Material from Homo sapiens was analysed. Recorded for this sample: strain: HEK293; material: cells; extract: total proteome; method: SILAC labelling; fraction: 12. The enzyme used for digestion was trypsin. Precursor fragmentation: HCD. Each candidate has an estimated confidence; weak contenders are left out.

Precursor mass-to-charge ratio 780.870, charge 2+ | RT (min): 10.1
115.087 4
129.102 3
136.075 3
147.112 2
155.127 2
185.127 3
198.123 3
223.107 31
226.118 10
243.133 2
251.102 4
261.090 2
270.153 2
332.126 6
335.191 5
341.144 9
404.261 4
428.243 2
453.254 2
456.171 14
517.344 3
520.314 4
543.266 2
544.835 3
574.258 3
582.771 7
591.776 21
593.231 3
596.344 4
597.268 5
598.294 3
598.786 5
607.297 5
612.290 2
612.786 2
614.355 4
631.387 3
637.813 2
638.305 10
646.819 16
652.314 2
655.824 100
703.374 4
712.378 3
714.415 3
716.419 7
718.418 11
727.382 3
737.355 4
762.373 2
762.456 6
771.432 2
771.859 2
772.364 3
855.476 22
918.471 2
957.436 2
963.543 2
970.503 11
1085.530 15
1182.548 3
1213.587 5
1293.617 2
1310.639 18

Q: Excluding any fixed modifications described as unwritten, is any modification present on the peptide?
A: No, none to report.

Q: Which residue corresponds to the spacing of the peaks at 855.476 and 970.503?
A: Peak-to-peak difference 115.027; matches aspartate (D), residue mass 115.027.

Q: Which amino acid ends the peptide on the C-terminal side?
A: The residue is lysine (K).

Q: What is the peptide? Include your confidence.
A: SYPQDDHSNLTRK (firm, 99%)

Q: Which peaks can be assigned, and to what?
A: {"y(1)": 147.112, "y(3)": 404.261, "y(4)": 517.344, "y(5)": 631.387, "y(6)": 718.418, "y(7)": 855.476, "y(7)(2+)": 428.243, "y(8)": 970.503, "y(9)": 1085.530, "y(9)(2+)": 543.266, "y(10)": 1213.587, "y(10)(2+)": 607.297, "y(11)": 1310.639, "y(11)(2+)": 655.824, "y(12)(2+)": 737.355, "b(2)": 251.102, "y(1)-18": 129.102, "y(5)-17": 614.355, "y(10)-18(2+)": 598.294, "y(10)-17(2+)": 598.786, "y(11)-17": 1293.617, "y(11)-18(2+)": 646.819, "a(2)": 223.107, "p-18(2+)": 771.859, "p-17(2+)": 772.364, "internal PQ-28": 198.123, "internal PQ": 226.118, "internal PQD": 341.144, "internal PQDD": 456.171, "internal PQDDH": 593.231, "imm. Y": 136.075}

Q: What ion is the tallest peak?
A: The ion y(11)(2+) accounts for m/z 655.824: the last 11 residues (PQDDHSNLTRK), charge 2+.

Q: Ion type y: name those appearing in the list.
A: y1, y3, y4, y5, y6, y7, y8, y9, y10, y11 and y12.